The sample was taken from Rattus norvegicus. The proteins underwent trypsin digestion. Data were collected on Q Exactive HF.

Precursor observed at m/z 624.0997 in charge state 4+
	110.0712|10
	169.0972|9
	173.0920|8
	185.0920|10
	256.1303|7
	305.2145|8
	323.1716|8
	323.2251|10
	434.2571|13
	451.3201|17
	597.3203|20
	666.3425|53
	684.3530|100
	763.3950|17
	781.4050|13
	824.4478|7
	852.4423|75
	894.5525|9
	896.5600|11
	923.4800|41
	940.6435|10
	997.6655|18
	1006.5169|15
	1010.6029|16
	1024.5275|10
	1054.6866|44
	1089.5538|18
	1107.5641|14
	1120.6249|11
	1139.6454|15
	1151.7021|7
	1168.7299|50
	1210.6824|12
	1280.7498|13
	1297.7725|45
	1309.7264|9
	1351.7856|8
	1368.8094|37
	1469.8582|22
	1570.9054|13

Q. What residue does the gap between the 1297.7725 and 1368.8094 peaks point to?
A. That is a gap of 71.0369, so it matches alanine (A) (residue mass 71.0371).

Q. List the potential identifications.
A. {"(tmtpro)-EYSPAATTAENGGGK(tmtpro)K(tmtpro)": 0.99}

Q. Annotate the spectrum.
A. 684.3530 b3, 852.4423 b5, 666.3425 b3-H2O, 1168.7299 y6, 1297.7725 y7, 1054.6866 y5, 923.4800 b6, 1368.8094 y8, 1469.8582 y9, 597.3203 b2, 997.6655 y4, 763.3950 b4-H2O, 451.3201 y1, 1006.5169 b7-H2O, 1107.5641 b8-H2O, 1570.9054 y10, 1280.7498 y7-NH3, 781.4050 b4, 434.2571 b1, 1024.5275 b7, 185.0920 internal SP, 940.6435 y3, 169.0972 internal PA, 305.2145 whole tag, 1351.7856 y8-NH3, 173.0920 internal AT, 1151.7021 y6-NH3, 256.1303 internal SPA, 824.4478 a5